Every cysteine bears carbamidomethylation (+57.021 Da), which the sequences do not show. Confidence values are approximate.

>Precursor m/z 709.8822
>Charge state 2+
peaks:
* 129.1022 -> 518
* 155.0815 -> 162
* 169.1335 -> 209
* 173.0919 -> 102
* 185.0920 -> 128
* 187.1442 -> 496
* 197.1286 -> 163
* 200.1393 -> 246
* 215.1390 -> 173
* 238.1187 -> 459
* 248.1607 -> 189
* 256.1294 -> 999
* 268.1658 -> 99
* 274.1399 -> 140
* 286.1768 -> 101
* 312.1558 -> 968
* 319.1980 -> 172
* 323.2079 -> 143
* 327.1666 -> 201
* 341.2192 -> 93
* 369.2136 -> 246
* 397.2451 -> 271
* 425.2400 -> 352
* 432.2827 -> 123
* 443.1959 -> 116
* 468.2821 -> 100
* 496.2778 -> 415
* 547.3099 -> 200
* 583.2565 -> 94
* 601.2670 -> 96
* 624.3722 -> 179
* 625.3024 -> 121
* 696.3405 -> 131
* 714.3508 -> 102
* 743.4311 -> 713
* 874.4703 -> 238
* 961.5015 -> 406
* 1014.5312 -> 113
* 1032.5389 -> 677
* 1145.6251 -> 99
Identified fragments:
mz,ion
248.1607,y2 +KT
319.1980,y3 +A
432.2827,y4 +I
547.3099,y5 +D
743.4311,y7 +PV
874.4703,y8 +M
961.5015,y9 +S
1032.5389,y10 +A
1145.6251,y11 +I
173.0919,b2 +AT
274.1399,b3 +T
1014.5312,y10-18
155.0815,b2-18
256.1294,b3-18
369.2136,b4-18
169.1335,int PV-28
187.1442,int TI-28
197.1286,int PV
200.1393,int AK
215.1390,int TI
268.1658,int TIA-18
286.1768,int TIA
312.1558,int PVD
425.2400,int PVDI
443.1959,int MPVD
496.2778,int PVDIA
624.3722,int PVDIAK
Likeliest peptide: ATTIASMPVDIAKT [99%]
Molecular formula: C61H107N15O21S
Theoretical neutral mass: 1417.7487 Da
Precursor error: +0.8 ppm
Backbone bonds with an ion: 10 of 13
Protein match: Mitochondrial 2-oxoglutarate/malate carrier protein (misc-1, P90992)
Protein's organism: Caenorhabditis elegans
Observed mass: 1417.750 Da

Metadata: The sample was prepared from Caenorhabditis elegans. Recorded for this sample: strain: syp-4::ha(ie29); gfp::cosa-1(meIs8); genotype: HA-tagged SYP-4, GFP-tagged COSA-1; material: meiotic nuclei from germline; time: young adult (48 hours after L1); medium: peptone-enriched nematode growth medium with E. coli OP50; treatment: bait: anti-HA antibody (SYP-4::HA); extract: anti-HA immunoprecipitation, in-gel digestion. Digestion enzyme: chymotrypsin.